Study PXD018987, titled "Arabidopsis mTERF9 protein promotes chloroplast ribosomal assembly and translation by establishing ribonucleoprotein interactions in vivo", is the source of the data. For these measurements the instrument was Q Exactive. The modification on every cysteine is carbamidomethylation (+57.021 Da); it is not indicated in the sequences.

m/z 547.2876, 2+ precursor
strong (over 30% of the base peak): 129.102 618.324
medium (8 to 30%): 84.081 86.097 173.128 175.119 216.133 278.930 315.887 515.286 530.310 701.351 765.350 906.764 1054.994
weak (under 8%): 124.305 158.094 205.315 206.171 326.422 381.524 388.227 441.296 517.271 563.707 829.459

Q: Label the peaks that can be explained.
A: 84.081 K-NH3 immonium, 86.097 L/I immonium, 158.094 y1-NH3, 173.128 a2, 175.119 y1, 388.227 y3, 515.286 precursor-CH4SO++, 517.271 y4, 618.324 y5, 701.351 y6-CH4SO, 765.350 y6, 829.459 y7-CH4SO

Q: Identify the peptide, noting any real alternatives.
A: LSKM[Oxidation]TEVNR, very high

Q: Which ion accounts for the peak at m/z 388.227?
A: What appears at m/z 388.227 is y3, namely the last 3 residues (VNR), charge 1+.

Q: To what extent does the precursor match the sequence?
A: The calculated value is m/z 547.2871, and the resulting error is +0.8 ppm.

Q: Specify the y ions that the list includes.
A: y1, y3, y4, y5 and y6.

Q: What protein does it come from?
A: Large ribosomal subunit protein bL35c (RPL35, Q8VZ55), residues 117 to 125.